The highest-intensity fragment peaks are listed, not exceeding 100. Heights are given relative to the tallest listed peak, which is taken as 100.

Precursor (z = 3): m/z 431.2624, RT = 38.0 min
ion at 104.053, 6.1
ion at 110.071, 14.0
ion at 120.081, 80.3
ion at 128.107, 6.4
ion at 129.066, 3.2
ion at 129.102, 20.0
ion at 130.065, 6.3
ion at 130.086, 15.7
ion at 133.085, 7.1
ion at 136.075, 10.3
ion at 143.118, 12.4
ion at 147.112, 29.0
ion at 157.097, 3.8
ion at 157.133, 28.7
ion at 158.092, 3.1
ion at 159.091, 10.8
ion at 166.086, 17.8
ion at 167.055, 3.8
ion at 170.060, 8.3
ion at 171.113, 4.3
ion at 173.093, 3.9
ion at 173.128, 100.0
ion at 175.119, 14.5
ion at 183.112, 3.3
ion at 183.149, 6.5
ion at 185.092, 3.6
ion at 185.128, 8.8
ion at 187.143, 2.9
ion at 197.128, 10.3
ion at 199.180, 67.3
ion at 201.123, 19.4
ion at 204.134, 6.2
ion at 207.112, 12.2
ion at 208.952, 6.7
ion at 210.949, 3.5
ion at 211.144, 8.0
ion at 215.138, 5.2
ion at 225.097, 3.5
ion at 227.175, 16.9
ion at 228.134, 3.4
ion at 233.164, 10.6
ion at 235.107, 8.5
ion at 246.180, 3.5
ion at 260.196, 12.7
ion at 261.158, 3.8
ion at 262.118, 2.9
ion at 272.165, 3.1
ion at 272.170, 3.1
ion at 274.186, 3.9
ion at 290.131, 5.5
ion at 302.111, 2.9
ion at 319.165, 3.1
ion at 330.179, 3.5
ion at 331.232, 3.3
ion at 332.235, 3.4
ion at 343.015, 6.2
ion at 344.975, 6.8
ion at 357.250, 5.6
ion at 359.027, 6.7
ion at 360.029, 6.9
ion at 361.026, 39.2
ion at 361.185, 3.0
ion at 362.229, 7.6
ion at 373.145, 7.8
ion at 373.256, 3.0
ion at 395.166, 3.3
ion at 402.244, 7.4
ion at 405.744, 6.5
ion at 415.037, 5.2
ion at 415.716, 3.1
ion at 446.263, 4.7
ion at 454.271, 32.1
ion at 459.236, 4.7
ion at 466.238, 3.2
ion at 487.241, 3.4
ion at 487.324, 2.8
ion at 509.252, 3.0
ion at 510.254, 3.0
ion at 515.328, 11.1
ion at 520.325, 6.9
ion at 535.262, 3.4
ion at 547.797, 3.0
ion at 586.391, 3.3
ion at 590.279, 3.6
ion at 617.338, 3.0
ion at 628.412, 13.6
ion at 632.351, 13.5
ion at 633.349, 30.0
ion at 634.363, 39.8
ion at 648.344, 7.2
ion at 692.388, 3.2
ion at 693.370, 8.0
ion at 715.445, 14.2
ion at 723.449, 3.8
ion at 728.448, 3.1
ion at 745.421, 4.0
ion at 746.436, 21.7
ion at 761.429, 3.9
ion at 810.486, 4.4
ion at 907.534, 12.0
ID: SIALPSHVNILK
ID confidence: medium, 65%
Runners-up: SIALPSHVNLLK - very low, 35%
Leucine and isoleucine cannot be told apart here.
Observed mass: 1290.765 Da
Explained peaks (best match): 110.071 = immonium H, 129.102 = y(1)-18, 130.086 = y(1)-17, 147.112 = y(1), 173.128 = a(2), 183.112 = b(2)-18, 187.143 = y(3)^2+, 201.123 = b(2), 260.196 = y(2), 362.229 = y(6)^2+, 405.744 = y(7)^2+, 454.271 = y(8)^2+, 487.324 = y(4), 535.262 = internal PSHVN, 586.391 = y(5), 648.344 = internal PSHVNI, 723.449 = y(6), 810.486 = y(7), 907.534 = y(8)

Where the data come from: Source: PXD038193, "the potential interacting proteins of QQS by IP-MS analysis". Organism: Arabidopsis thaliana. Experimental condition: material: anthers; time: flower stage 12-15; genotype: QQS overexpression (35S:QQS-Flag); extract: anti-FLAG immunoprecipitation. The digestion used trypsin. Instrument used: LTQ. Fragmentation used: HCD.